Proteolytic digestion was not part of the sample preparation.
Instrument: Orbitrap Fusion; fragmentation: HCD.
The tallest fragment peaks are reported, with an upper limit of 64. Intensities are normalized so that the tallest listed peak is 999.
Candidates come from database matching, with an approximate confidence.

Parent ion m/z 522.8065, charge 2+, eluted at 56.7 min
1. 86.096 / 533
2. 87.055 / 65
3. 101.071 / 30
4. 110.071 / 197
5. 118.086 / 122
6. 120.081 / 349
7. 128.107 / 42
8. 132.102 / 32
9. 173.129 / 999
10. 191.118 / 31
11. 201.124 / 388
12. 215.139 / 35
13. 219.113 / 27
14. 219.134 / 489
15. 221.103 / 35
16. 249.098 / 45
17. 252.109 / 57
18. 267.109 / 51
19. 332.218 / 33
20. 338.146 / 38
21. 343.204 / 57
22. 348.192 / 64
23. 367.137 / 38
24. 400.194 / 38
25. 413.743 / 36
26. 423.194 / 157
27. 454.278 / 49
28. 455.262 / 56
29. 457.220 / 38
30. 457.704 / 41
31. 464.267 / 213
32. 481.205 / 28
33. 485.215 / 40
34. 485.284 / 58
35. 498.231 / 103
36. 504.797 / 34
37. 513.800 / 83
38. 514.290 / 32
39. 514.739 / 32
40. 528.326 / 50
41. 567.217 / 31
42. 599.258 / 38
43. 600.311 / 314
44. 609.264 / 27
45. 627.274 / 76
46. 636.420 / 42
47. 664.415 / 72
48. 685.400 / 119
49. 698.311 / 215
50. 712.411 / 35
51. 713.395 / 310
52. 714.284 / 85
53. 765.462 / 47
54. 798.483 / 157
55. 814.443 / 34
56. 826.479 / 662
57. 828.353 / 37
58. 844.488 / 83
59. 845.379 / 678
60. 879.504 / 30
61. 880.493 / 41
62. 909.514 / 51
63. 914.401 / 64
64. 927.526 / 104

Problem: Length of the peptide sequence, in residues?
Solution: Peptide length = 9 residues.

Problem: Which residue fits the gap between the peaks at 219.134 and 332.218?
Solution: The peaks are 113.084 apart, matching leucine or isoleucine (L/I) with residue mass 113.084.

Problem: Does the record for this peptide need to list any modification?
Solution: Modifications to report: none.

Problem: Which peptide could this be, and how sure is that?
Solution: SIQRDIITV, secure, 99%

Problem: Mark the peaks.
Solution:
118.086 y1
219.134 y2
332.218 y3
844.488 y7
201.124 b2
485.284 b4
600.311 b5
713.395 b6
826.479 b7
413.743 b7^2+
927.526 b8
464.267 b8^2+
348.192 b6-18^2+
909.514 b8-18
455.262 b8-18^2+
173.129 a2
685.400 a6
798.483 a7
513.800 p-18^2+
514.290 p-17^2+
215.139 internal-IT
400.194 internal-QRD
86.096 immonium L/I
101.071 immonium Q
Likely also present: SLFAEHNDL (2+), giving y1 132.102, y4 498.231, y5 627.274, y6 698.311, y7 845.379, b8 914.401